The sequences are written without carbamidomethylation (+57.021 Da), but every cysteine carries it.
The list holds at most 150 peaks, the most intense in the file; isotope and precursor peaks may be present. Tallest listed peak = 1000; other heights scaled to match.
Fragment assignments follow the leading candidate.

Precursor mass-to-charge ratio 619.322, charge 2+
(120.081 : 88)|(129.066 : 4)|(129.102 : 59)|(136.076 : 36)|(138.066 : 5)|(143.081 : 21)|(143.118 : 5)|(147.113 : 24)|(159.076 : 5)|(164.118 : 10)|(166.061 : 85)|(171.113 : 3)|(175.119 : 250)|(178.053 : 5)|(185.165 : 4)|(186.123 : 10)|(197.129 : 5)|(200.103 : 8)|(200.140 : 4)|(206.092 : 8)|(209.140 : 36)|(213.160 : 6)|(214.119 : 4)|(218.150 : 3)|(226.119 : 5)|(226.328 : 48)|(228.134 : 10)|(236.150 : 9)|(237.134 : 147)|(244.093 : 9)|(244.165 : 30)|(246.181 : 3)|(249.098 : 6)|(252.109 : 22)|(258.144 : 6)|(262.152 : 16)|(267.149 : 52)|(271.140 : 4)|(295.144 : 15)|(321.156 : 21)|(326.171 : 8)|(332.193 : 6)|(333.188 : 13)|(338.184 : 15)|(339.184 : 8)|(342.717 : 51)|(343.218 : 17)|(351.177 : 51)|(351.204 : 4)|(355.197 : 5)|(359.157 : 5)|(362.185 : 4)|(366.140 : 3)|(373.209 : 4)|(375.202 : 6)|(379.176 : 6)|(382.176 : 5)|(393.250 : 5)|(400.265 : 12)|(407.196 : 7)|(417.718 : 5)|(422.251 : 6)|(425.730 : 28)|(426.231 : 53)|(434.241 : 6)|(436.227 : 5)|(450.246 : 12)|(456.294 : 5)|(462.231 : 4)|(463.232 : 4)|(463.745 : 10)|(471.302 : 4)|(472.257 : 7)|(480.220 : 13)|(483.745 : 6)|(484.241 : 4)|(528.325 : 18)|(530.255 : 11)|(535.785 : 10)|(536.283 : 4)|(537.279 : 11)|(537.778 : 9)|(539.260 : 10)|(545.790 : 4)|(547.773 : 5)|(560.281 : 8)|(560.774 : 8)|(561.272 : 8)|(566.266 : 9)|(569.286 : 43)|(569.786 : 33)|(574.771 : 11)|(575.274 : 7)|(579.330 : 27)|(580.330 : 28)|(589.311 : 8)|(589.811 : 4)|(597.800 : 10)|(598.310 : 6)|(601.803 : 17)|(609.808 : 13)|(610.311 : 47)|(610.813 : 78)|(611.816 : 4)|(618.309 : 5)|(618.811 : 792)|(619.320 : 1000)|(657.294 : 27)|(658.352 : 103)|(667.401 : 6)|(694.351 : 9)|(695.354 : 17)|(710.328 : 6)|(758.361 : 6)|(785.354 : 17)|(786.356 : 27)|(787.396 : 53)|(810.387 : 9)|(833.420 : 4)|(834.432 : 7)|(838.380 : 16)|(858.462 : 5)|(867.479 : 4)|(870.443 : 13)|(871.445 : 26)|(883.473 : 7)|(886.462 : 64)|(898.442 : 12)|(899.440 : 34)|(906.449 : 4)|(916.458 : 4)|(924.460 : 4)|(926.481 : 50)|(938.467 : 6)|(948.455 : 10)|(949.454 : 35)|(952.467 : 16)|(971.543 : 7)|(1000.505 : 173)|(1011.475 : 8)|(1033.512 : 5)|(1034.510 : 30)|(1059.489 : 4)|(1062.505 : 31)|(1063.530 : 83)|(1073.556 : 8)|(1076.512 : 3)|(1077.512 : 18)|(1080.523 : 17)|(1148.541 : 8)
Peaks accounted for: y1 (175.119), y3 (333.188), y4 (462.231), y6 (658.352), y7 (787.396), y8 (886.462), y9 (1000.505), y10²⁺ (569.286), b2 (237.134), b3 (351.177), b4 (450.246), y10-H2O²⁺ (560.281), y10-NH3²⁺ (560.774), b5-H2O (561.272), a2 (209.140), a4 (422.251), prec-H2O²⁺ (609.808), prec-NH3²⁺ (610.311), VEP internal (326.171), HNVE internal (480.220), PVESA internal (484.241), y10²⁺ iso1 (569.786), prec-NH3²⁺ iso1 (610.813)
Call: VHNVEPVESAR isolated at M+1
Match probability: 90%
Mods: none | Monoisotopic mass: 1235.6258 Da | Order not fixed by the main ion series: P6-V7, S9-A10
Likely also present: FFSGDRGAPKR (2+), giving b2 (295.144), b3 (382.176), y3 (400.265), y4 (471.302), y5 (528.325), b6 (710.328), b8 (838.380), b10 (1063.530)

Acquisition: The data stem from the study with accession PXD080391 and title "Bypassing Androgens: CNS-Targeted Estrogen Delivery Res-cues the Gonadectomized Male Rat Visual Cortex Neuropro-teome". The sample is from Rattus norvegicus. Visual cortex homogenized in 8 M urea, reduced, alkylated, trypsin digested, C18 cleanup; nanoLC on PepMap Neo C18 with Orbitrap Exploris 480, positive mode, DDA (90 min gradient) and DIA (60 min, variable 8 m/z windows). Recorded for this sample: strain: Brown Norway; material: visual cortex; treatment: orchiectomy. enzyme=trypsin. Source instrument: Orbitrap Exploris 480.